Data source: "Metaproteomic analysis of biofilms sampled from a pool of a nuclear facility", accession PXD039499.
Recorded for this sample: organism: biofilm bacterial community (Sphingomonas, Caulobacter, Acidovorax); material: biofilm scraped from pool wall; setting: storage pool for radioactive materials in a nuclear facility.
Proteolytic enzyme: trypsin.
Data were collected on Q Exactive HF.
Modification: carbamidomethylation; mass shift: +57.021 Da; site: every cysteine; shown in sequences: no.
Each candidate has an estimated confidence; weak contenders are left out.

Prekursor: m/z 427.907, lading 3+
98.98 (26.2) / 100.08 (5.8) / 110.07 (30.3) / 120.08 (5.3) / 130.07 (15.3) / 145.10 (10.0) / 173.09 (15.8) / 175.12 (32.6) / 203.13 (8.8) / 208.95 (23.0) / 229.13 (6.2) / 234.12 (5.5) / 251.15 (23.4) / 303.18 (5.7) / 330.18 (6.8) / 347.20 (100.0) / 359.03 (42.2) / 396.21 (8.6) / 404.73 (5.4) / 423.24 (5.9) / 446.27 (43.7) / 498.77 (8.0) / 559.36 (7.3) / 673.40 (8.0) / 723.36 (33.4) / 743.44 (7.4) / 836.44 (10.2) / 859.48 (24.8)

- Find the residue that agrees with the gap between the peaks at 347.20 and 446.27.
  The observed gap, 99.07, agrees with the residue mass of valine (V), 99.07.

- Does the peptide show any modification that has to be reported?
  The answer is no.

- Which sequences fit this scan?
  ATLHWNLVTAR
Match confidence: 99%
Runners-up: none

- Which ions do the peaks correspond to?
  110.07 is imm H | 145.10 is a_2 | 173.09 is b_2 | 175.12 is y_1 | 229.13 is y_2-NH3 | 251.15 is int LH | 330.18 is y_3-NH3 | 347.20 is y_3 | 423.24 is b_4 | 446.27 is y_4 | 498.77 is y_8²⁺ | 559.36 is y_5 | 673.40 is y_6 | 723.36 is b_6 | 836.44 is b_7 | 859.48 is y_7

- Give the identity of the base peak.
  That's y_3 at m/z 347.20, in other words the last 3 residues (TAR), charge 1+.

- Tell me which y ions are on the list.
  y1, y3, y4, y5, y6, y7 and y8.

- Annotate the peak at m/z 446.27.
  m/z 446.27 is identified as y_4, representing the last 4 residues (VTAR), charge 1+.

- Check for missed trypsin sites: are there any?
  It has none.